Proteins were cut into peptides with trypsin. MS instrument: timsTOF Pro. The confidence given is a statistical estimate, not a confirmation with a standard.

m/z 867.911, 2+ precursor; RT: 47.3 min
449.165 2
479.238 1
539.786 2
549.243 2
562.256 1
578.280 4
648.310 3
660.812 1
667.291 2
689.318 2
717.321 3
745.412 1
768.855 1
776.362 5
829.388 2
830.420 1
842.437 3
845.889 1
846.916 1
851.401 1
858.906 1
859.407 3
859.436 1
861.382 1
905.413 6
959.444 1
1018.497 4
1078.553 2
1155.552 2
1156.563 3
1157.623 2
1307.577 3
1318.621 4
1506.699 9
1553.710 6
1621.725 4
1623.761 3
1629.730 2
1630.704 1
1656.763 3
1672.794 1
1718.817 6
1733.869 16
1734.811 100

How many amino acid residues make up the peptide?
15 residues in total.

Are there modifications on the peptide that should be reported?
Nope.

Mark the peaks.
549.243 is y5 | 648.310 is y6 | 776.362 is y7 | 905.413 is y8 | 1018.497 is y9 | 1155.552 is y10 | 578.280 is y10²⁺ | 1318.621 is y11 | 1506.699 is y13 | 1621.725 is y14 | 717.321 is b6 | 959.444 is b8 | 562.256 is b5-H2O | 858.906 is precursor-H2O²⁺ | 1734.811 is precursor | 859.407 is precursor-H2O²⁺ isotope

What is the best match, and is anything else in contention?
IDSTYHLEQVGDAMR
Confidence: secure